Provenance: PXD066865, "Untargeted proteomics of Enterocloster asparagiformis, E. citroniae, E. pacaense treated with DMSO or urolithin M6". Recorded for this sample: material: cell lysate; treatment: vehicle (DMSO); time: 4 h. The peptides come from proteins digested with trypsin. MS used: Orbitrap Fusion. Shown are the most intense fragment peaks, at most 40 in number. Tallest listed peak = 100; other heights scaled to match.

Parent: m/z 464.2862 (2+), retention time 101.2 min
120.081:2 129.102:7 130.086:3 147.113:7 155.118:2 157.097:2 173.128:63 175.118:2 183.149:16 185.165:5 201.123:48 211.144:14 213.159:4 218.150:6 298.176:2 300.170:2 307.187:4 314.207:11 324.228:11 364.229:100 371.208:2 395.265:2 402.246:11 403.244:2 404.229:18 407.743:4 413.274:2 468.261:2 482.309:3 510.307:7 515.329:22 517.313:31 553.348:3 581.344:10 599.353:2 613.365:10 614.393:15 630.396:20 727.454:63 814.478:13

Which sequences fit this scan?
ISPLLWAK (confidence 0.99)

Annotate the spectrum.
ion	m/z
y1	147.113
y2	218.150
y3	404.229
y4	517.313
y5	630.396
y6	727.454
y6^2	364.229
y7	814.478
y7^2	407.743
b2	201.123
b3	298.176
y1-18	129.102
y1-17	130.086
y5-17	613.365
y5-17^2	307.187
a2	173.128
int(PL-28)	183.149
int(PL)	211.144
int(LW)	300.170
int(PLL)	324.228
int(LWA)	371.208
int(PLLW)	510.307
int(PLLWA)	581.344

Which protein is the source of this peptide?
DNA topoisomerase 1 (topA, A0A3E2VGG0, Enterocloster citroniae), residues 153 to 160 (shared; other genes: 1).

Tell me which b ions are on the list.
b2 and b3.